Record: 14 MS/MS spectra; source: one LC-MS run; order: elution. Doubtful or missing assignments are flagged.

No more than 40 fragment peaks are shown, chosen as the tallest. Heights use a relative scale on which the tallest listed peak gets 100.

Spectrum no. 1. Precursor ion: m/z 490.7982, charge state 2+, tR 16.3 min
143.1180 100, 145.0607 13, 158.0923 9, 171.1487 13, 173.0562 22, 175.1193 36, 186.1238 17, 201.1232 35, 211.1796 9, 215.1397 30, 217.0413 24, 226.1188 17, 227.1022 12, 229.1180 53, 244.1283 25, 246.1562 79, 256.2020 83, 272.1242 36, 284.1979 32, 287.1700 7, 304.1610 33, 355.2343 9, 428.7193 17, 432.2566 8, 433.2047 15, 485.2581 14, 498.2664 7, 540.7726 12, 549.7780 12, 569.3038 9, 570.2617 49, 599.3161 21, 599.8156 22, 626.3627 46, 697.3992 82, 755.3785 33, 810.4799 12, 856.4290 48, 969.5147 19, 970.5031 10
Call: not identified

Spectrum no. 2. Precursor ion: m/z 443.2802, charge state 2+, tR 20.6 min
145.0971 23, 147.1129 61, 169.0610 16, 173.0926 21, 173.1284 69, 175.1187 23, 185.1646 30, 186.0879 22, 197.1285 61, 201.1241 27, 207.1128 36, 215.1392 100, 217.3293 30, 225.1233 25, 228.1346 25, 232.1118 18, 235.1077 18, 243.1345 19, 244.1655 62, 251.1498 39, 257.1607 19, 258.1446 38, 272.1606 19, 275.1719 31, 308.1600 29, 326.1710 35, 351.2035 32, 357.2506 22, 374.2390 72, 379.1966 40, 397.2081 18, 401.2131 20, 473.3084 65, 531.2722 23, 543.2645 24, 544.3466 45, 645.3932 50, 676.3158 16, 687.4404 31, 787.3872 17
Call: unassigned

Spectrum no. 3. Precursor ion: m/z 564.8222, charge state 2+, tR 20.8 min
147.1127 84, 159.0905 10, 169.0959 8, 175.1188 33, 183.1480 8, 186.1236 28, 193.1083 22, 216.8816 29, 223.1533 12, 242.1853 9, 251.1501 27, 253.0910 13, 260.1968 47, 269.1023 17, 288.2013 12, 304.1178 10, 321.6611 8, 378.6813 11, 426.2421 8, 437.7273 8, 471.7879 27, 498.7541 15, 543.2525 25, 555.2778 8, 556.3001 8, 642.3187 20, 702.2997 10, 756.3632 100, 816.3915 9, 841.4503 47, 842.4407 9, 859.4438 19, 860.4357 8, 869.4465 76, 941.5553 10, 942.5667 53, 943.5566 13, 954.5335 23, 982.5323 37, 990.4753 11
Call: REQEVNILK 75%
Interpreted peaks: y1 147.1127, y2-H2O 242.1853, y2 260.1968, b5²⁺ 321.6611, b6²⁺ 378.6813, b4 543.2525, b5 642.3187, b6 756.3632, a7 841.4503, b7 869.4465, y8-H2O 954.5335, b8 982.5323

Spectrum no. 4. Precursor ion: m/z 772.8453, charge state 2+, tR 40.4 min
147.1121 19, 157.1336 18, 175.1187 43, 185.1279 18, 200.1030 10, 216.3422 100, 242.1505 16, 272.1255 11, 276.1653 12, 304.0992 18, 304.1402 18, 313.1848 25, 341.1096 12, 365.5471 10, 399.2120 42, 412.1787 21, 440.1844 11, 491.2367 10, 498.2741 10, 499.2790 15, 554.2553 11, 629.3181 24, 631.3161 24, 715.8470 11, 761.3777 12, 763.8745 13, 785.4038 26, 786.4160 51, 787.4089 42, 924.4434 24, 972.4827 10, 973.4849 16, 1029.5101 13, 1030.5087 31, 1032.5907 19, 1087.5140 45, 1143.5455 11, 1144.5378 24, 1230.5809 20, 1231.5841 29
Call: EGDGVYYNELETR 90%
Elemental formula: C66H97N17O26; Error: -2.0 ppm; Bond coverage: 5 of 12; Protein match: RNA polymerase II-associated factor 1 homolog (PAF1, Q2KJ14)
Interpreted peaks: y1 175.1187, DGV internal 272.1255, y2 276.1653, b4-H2O 341.1096, b5-H2O 440.1844, y5-H2O 629.3181, y6 761.3777, y7 924.4434, y8 1087.5140

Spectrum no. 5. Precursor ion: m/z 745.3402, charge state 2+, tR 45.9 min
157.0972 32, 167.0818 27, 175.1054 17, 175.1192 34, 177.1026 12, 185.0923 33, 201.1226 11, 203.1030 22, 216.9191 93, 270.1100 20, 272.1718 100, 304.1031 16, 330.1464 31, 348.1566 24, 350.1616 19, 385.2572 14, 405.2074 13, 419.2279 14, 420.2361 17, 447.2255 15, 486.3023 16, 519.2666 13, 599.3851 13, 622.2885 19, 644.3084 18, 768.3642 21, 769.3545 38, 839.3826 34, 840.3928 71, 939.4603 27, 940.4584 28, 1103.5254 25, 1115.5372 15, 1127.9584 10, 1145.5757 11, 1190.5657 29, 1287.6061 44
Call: [+42.0106]-ASSSGNDDDLTIPR 90%
Elemental formula: C59H96N18O27; Error: -2.3 ppm; Bond coverage: 6 of 13; Protein match: Protein Dr1 (DR1, Q2KJ19)
Interpreted peaks: y1 175.1192, b3-H2O 270.1100, y2 272.1718, y3 385.2572, y4 486.3023, y5 599.3851, y10 1115.5372

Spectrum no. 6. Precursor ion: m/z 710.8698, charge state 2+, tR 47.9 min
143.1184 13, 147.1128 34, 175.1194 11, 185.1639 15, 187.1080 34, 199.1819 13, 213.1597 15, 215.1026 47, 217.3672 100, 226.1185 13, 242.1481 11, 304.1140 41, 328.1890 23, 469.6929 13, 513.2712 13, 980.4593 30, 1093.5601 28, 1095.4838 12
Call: DVIINQEGEYIK 85%
Elemental formula: C63H101N15O22; Error: +0.3 ppm; Bond coverage: 4 of 11; Protein match: EMAP like 4 (EML4, A0A3Q1LLV8)
Interpreted peaks: y1 147.1128, VI-CO internal 185.1639, a2 187.1080, VI internal 213.1597, b2 215.1026, b3 328.1890, y8 980.4593, y9 1093.5601

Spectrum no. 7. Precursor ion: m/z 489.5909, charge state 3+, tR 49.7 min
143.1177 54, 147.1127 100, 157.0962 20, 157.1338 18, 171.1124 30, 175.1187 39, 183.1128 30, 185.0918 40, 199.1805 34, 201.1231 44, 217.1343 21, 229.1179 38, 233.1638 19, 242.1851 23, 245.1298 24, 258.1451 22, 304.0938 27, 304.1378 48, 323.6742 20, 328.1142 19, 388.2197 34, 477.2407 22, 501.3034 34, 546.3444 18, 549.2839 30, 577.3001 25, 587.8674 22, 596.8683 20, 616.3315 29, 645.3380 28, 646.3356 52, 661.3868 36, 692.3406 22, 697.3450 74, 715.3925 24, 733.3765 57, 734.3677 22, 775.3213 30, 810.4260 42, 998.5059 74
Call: no peptide assigned

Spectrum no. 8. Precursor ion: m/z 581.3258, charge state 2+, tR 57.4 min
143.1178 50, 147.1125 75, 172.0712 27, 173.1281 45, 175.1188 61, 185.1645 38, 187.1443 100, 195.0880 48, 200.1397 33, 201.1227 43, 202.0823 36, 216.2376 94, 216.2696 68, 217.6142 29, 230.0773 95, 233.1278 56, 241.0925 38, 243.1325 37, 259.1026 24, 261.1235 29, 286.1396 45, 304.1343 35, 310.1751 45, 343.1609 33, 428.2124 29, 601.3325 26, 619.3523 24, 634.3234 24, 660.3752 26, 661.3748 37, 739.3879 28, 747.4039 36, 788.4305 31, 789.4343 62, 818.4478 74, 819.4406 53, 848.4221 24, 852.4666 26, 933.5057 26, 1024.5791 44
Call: HGLINFGIYK 75%
Interpreted peaks: y1 147.1125, b2 195.0880, y2 310.1751, b7 739.3879, b8 852.4666, y9 1024.5791

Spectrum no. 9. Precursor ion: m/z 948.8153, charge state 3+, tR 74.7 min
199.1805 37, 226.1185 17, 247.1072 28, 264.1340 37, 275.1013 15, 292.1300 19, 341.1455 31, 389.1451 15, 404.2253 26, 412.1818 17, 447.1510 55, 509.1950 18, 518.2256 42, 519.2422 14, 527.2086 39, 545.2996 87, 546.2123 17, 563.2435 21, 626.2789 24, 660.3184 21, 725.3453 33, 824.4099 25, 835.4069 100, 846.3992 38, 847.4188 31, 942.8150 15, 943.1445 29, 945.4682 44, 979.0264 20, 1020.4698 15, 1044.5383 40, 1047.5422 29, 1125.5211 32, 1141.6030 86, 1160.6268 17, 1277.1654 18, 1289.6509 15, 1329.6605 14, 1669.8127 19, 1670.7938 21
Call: no reliable match
Several fragments fit a peptide of similar m/z: IIPGADADVVVWDPEATK, 2+, precursor 948.49. Ions: y6 660.3184, y7 846.3992, y8 945.4682, y9 1044.5383, y12 1329.6605, y16 1669.8127

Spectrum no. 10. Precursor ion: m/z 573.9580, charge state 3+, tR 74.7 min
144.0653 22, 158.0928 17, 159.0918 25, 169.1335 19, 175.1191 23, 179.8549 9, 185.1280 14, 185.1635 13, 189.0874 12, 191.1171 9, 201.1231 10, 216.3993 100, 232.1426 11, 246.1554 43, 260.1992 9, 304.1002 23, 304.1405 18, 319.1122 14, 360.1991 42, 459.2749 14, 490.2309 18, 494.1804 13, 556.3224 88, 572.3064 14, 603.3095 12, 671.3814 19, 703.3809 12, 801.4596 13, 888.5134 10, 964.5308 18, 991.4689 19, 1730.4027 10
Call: unidentified

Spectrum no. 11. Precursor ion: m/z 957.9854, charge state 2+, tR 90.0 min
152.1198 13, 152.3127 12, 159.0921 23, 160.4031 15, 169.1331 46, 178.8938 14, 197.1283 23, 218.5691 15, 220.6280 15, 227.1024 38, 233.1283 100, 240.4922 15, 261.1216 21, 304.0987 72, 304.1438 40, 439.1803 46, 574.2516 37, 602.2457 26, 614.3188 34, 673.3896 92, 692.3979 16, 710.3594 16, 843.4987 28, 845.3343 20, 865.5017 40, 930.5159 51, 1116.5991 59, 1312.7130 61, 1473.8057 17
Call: unknown

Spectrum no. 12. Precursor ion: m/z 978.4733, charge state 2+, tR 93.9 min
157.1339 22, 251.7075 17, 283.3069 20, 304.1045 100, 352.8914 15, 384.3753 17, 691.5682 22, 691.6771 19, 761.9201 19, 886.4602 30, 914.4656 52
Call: ETSPSSREPAGEQKEPAR 55%
Interpreted peaks: y8 914.4656

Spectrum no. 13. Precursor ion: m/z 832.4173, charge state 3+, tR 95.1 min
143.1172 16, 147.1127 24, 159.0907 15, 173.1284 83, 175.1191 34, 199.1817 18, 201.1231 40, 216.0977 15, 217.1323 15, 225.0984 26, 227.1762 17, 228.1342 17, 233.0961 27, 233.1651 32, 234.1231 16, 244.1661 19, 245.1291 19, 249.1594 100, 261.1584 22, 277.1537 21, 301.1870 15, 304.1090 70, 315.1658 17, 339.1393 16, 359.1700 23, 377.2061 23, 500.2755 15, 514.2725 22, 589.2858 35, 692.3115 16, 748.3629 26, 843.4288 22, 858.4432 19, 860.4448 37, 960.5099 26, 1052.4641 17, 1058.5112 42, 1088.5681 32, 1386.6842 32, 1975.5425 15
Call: YLEDFITNITNISQETVHTTR 90%
Elemental formula: C109H171N29O38; Error: -1.6 ppm; Bond coverage: 6 of 20; Protein match: Exocyst complex component (EXOC6, F1N005)
Interpreted peaks: y1 175.1191, a2 249.1594, b2 277.1537, NIS internal 315.1658, y4 514.2725, y7 843.4288, y9 1058.5112, y12 1386.6842

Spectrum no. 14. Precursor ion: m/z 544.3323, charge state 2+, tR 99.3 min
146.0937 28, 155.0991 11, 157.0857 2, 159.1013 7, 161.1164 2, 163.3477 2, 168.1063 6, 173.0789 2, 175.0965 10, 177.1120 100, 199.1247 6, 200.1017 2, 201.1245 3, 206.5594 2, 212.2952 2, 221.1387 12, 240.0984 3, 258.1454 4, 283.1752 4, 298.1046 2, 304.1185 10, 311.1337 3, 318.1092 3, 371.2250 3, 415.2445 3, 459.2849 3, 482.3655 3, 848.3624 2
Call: none found

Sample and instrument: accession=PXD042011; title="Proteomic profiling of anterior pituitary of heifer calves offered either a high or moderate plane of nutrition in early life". In terms of species, the sample is from Bos taurus. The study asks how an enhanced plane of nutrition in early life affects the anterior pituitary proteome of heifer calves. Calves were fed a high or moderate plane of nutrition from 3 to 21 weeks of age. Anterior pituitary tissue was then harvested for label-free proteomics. Sample details: material: anterior pituitary; treatment: high plane of nutrition; time: 21 weeks of age. Proteolytic enzyme: trypsin. Run on Q Exactive HF, fragmented with HCD.